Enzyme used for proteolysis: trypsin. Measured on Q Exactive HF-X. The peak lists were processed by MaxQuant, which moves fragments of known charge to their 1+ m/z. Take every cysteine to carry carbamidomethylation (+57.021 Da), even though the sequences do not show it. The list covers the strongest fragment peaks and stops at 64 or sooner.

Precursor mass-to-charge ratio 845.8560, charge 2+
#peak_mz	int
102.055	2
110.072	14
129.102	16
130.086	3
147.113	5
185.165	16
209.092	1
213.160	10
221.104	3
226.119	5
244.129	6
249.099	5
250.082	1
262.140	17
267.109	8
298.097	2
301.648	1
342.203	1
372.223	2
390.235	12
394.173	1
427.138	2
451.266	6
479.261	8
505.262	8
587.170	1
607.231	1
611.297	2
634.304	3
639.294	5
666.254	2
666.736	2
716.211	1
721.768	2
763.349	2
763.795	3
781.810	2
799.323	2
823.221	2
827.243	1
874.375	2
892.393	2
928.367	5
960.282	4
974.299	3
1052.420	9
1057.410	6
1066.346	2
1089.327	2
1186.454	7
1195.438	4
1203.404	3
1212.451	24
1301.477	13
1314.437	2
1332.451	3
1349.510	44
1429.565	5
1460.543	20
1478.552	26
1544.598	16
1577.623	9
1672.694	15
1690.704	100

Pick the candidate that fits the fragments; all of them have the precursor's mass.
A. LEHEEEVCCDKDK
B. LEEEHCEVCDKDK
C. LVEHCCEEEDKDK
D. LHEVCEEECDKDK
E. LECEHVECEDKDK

Answer: C
Totals of matched b and y ions: 9 for A, 9 for B, 23 for C, 13 for D and 11 for E.

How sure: very high, 99%
Interpreted peaks: 102.055 = E immonium; 110.072 = H immonium; 129.102 = y1-H2O; 130.086 = y1-NH3; 147.113 = y1; 185.165 = a2; 213.160 = b2; 244.129 = y2-H2O; 249.099 = EH-H2O internal; 262.140 = y2; 267.109 = EH internal; 298.097 = HC internal; 342.203 = b3; 372.223 = y3-H2O; 390.235 = y3; 427.138 = EHC internal; 451.266 = a4; 479.261 = b4; 505.262 = y4; 587.170 = EHCC internal; 611.297 = a5; 634.304 = y5; 639.294 = b5; 666.254 = y10-H2O(2+); 763.349 = y6; 763.795 = b12-H2O(2+); 799.323 = b6; 874.375 = y7-H2O; 892.393 = y7; 928.367 = b7; 1052.420 = y8; 1057.410 = b8; 1186.454 = b9; 1212.451 = y9; 1301.477 = b10; 1349.510 = y10; 1429.565 = b11; 1460.543 = y11-H2O; 1478.552 = y11; 1544.598 = b12; 1577.623 = y12; 1690.704 = precursor